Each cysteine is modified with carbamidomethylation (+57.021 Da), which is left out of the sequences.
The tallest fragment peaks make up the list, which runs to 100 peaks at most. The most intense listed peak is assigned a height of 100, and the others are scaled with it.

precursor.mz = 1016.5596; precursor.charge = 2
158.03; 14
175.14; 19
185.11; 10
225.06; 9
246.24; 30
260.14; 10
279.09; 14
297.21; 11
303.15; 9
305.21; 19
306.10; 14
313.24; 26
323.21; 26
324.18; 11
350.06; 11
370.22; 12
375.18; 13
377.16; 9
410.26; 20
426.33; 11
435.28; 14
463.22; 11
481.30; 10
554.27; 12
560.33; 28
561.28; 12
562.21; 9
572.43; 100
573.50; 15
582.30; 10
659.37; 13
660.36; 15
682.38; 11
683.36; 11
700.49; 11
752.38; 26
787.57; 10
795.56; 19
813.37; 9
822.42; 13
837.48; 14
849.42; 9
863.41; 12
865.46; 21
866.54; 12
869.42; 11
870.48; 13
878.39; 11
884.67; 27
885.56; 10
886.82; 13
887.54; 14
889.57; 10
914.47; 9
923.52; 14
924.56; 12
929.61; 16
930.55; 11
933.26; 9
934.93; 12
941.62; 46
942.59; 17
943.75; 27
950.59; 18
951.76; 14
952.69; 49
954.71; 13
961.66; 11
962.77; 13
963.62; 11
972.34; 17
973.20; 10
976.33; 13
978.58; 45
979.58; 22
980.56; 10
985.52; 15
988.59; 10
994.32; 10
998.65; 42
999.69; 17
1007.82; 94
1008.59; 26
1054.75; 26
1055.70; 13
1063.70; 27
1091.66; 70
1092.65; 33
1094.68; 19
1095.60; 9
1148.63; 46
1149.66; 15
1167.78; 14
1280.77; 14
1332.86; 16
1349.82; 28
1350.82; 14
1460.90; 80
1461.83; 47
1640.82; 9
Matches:
1. YRDTSEIILGPSKPSQIK (99%)
Modifications: none | Elemental formula: C90H150N24O29 | Monoisotopic mass: 2031.1001 Da | Error: +2.3 ppm | Explained intensity: 47% | Bond coverage: 10 of 17 | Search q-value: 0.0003 | Source protein: Flagellum targeting protein kharon1 (Tb10.6k15.1500, Q38A80) | Position in protein: 77-94 | Taxon: Trypanosoma brucei | Precursor neutral mass: 2031.105 Da | Residues whose order the peaks leave open: Y1-D3, T4-E6, P14-Q16, I17-K18
Peak identities: 260.14 y2 | 303.15 b2-NH3 | 435.28 b3 | 572.43 y5 | 573.50 y5 isotope | 700.49 y6 | 752.38 b6 | 787.57 y7 | 837.48 a7 | 865.46 b7 | 884.67 y8 | 885.56 y8 isotope | 941.62 y9 | 942.59 y9 isotope | 950.59 a8 | 978.58 b8 | 979.58 b8 isotope | 1007.82 prec-H2O++ | 1054.75 y10 | 1055.70 y10 isotope | 1063.70 a9 | 1091.66 b9 | 1092.65 b9 isotope | 1148.63 b10 | 1149.66 b10 isotope | 1167.78 y11 | 1280.77 y12 | 1332.86 b12 | 1460.90 b13 | 1461.83 b13 isotope

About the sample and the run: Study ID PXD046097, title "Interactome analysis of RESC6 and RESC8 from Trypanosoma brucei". Organism of origin: Trypanosoma brucei. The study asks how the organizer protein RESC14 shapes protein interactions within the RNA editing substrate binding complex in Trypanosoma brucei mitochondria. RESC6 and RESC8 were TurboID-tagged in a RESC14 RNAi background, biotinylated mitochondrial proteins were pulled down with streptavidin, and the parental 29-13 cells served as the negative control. Sample conditions: strain: procyclic form 29-13; material: mitochondrial extract; extract: streptavidin pulldown of biotinylated proteins; genotype: RESC6-TurboID, RESC14 RNAi. The peptides result from digestion with trypsin. MS2 spectra: HCD, acquired on Orbitrap Fusion Lumos. Fragment tolerance: 0.5 m/z.